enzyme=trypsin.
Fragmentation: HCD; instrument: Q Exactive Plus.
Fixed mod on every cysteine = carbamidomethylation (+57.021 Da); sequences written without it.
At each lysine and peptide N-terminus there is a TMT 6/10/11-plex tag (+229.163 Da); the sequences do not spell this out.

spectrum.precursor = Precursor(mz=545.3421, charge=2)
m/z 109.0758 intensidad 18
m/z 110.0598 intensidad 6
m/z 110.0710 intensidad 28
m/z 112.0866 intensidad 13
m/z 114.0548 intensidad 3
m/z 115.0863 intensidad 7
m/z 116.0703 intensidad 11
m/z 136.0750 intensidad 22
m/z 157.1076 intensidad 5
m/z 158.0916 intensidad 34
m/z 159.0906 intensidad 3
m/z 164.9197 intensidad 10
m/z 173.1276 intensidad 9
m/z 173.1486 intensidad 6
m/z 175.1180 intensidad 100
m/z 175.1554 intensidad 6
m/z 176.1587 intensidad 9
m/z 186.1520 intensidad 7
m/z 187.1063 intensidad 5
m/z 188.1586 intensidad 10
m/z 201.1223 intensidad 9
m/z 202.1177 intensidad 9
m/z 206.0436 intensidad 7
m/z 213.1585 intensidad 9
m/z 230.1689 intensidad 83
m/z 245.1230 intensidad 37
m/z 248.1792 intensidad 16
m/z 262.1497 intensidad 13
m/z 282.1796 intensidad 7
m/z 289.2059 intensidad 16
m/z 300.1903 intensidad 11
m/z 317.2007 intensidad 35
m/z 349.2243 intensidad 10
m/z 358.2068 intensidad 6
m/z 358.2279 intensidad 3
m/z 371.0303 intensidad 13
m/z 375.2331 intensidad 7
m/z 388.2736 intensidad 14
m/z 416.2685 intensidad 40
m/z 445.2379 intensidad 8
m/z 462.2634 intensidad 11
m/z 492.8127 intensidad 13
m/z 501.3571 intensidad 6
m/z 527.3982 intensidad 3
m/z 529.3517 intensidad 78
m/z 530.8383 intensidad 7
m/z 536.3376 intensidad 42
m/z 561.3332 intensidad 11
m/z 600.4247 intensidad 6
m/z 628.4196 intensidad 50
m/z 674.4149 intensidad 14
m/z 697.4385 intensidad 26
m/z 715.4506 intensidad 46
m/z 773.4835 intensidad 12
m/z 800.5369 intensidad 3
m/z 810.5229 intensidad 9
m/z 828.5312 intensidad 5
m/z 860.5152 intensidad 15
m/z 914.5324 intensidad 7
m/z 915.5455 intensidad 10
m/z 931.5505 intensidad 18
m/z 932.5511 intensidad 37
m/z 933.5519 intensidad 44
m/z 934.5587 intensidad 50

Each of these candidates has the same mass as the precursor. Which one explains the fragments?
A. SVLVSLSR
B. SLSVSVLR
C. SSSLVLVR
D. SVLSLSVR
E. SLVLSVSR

SVLVSLSR, candidate A. The b and y ion matches total 13 for A, 3 for B, 3 for C, 7 for D and 7 for E.

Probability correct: 0.99
Assignments: {"175.1180": "y1", "262.1497": "y2", "375.2331": "y3", "462.2634": "y4", "561.3332": "y5", "674.4149": "y6", "773.4835": "y7", "317.2007": "b1", "416.2685": "b2", "529.3517": "b3", "628.4196": "b4", "715.4506": "b5", "828.5312": "b6", "157.1076": "y1-H2O", "158.0916": "y1-NH3", "245.1230": "y2-NH3", "358.2068": "y3-NH3", "445.2379": "y4-NH3", "697.4385": "b5-H2O", "810.5229": "b6-H2O", "289.2059": "a1", "388.2736": "a2", "501.3571": "a3", "600.4247": "a4", "800.5369": "a6", "536.3376": "precursor-H2O(2+)", "173.1276": "internal SL-CO", "187.1063": "internal VS", "201.1223": "internal SL", "213.1585": "internal VL", "282.1796": "internal LVS-H2O", "300.1903": "internal LVS", "112.0866": "imm. R-NH3", "230.1689": "tag ion"}